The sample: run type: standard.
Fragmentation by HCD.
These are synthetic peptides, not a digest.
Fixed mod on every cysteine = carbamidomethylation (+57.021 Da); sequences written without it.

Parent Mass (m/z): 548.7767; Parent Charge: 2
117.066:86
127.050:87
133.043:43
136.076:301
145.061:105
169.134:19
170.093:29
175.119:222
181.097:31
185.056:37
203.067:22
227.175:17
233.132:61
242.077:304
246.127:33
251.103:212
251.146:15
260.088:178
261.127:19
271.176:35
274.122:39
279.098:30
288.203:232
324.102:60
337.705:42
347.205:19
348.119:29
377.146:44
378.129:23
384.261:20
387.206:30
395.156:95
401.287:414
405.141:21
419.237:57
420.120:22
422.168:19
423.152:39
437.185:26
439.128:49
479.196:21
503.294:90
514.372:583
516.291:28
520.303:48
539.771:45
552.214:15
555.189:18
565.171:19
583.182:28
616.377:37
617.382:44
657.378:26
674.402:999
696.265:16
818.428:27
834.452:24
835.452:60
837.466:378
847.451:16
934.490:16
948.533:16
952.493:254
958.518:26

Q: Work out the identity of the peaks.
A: a2 117.07, b2-H2O 127.05, Imm-C(cam) 133.04, Imm-Y 136.08, b2 145.06, y1 175.12, int. SD-H2O 185.06, int. SD 203.07, int. II 227.18, b3-H2O 242.08, int. CI-CO 246.13, int. DY-CO 251.10, b3 260.09, y2-NH3 271.18, int. CI 274.12, int. DY 279.10, y2 288.20, int. YC 324.10, y5++ 337.71, y3-NH3 384.26, int. CII 387.21, a4 395.16, y3 401.29, b4-H2O 405.14, y6++ 419.24, b4 423.15, int. YCI 437.19, int. DYC 439.13, y4 514.37, precursor-H2O++ 539.77, int. DYCI 552.21, a5 555.19, b5-H2O 565.17, b5 583.18, y5-NH3 657.38, y5 674.40, b6 696.27, y6 837.47, y7-H2O 934.49, y7 952.49

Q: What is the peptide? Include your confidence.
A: GSDYCIILR - 99%

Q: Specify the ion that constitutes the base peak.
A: The annotation at m/z 674.402 is y5, which stands for the last 5 residues (CIILR), charge 1+.

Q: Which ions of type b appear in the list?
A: b2, b3, b4, b5 and b6.

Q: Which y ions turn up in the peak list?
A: y1, y2, y3, y4, y5, y6 and y7.